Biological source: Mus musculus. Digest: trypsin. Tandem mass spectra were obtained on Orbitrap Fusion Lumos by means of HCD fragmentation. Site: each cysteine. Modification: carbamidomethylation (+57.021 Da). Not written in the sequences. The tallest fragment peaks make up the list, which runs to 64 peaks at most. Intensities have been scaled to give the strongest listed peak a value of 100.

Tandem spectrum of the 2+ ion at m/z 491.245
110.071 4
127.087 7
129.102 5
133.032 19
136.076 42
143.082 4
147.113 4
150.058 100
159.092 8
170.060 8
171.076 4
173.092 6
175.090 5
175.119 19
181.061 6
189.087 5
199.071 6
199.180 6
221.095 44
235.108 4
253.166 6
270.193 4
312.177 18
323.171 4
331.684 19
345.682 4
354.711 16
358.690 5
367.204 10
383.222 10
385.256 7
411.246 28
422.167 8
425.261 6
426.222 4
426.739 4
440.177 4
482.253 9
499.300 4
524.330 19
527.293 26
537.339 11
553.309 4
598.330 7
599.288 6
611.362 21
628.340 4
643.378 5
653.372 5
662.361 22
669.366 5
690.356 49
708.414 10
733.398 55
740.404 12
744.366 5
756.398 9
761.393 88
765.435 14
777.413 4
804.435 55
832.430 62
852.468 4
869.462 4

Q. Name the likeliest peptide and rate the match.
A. LREQYAAM - 0.98

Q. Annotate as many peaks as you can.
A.
150.058  y1
761.393  b6
832.430  b7
733.398  a6
804.435  a7
690.356  b5
221.095  y2
136.076  imm Y
527.293  b4
662.361  a5
253.166  b2-NH3
744.366  b6-NH3
345.682  b5++
235.108  int. YA
270.193  b2
143.082  int. AA
499.300  a4